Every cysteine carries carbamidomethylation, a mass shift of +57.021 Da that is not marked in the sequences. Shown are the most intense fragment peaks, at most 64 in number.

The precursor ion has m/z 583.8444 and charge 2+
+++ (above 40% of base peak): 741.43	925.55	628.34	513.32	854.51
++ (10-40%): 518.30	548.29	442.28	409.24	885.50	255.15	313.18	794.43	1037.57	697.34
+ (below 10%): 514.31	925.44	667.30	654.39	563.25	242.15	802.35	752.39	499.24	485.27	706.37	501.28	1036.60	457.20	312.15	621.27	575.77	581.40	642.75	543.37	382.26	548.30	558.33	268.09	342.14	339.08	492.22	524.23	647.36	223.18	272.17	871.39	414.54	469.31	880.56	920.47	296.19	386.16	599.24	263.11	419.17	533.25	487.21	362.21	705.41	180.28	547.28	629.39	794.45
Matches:
#1 IQAIIDAGIPR - 99%
Modifications: none; Chemical formula: C52H91N15O15; Error: -6.6 ppm; Explained intensity: 62%; Bond coverage: 7 of 10; Measured neutral mass: 1165.674 Da
Peak identities:
272.17,y2
442.28,y4
513.32,y5
628.34,y6
741.43,y7
854.51,y8
925.55,y9
242.15,b2
313.18,b3
654.39,b6
255.15,y2-NH3
362.21,y7-H2O++
518.30,y10-H2O++
409.24,b4-NH3

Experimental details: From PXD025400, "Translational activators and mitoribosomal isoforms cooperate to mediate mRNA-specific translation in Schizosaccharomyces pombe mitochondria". Organism of origin: Schizosaccharomyces pombe 927. Recorded for this sample: material: mitochondria; extract: anti-cMyc immunoprecipitate. Peptides were generated by digestion with trypsin. Data were collected on timsTOF Pro.